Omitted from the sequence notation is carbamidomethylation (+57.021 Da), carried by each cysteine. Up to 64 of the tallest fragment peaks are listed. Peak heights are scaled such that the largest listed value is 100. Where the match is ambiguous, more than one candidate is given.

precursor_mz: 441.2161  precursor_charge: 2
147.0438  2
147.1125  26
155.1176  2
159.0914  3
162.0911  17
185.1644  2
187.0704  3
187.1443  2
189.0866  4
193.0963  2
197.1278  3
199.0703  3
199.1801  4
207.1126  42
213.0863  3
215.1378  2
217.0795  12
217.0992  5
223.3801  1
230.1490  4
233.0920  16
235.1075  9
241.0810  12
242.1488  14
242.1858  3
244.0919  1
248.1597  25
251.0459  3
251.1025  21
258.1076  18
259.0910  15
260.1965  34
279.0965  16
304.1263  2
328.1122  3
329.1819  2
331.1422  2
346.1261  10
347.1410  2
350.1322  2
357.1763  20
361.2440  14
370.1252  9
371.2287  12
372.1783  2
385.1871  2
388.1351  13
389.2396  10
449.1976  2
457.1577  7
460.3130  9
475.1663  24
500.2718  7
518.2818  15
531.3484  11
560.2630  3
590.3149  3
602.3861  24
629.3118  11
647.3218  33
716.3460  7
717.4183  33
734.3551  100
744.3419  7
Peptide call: FSEEELK - confident, 99%
Theoretical neutral mass: 880.4178 Da
Share of listed intensity explained: 58%
Bonds covered: 6 of 6
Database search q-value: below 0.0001
Protein match: Uncharacterized protein (B9G79_14230, A0A1Z3NB03)
Protein positions: 81-87
Observed mass: 880.418 Da
Peak annotations: 147.1125 y1, 189.0866 internal SE-28, 199.0703 internal SE-18, 207.1126 a2, 217.0795 internal SE, 217.0992 b2-18, 235.1075 b2, 241.0810 internal EE-18, 242.1858 y2-18, 259.0910 internal EE, 260.1965 y2, 328.1122 internal SEE-18, 346.1261 internal SEE, 370.1252 internal EEE-18, 371.2287 y3-18, 372.1783 internal EEL, 388.1351 internal EEE, 389.2396 y3, 475.1663 internal SEEE, 500.2718 y4-18, 518.2818 y4, 629.3118 y5-18, 647.3218 y5, 716.3460 y6-18, 734.3551 y6
Apparently also in the isolation window: YDAAVITK [z=2] - 248.1597 y2, 279.0965 b2, 350.1322 b3, 361.2440 y3, 460.3130 y4, 531.3484 y5, 602.3861 y6, 717.4183 y7

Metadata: Conditions of this sample: organism: Bdellovibrio bacteriovorus; material: cells; extract: whole cell extract; method: Q Exactive, HCD, 120 min gradient. Proteolysis was carried out with trypsin. Spectra were acquired by HCD fragmentation.